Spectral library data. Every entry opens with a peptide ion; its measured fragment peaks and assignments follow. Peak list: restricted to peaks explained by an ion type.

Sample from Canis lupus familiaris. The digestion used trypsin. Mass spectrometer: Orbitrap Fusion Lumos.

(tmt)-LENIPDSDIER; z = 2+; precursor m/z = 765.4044
112.087 78 imm. R-NH3
158.092 115 y1-NH3
175.119 830 y1
213.087 41 int(PD)
230.170 999 cleaved tag
287.135 75 y2-NH3
315.260 228 a1
343.254 277 b1
415.146 242 int(PDSD)
417.246 607 y3
472.298 312 b2
528.228 79 int(PDSDI)
558.347 104 a3
586.341 650 b3
619.307 700 y5
671.431 322 a4
699.426 477 b4
831.386 329 y7
911.507 209 b6
1041.481 63 y9-NH3
1058.514 157 y9
1113.567 400 b8
1187.557 195 y10
Conf.: firm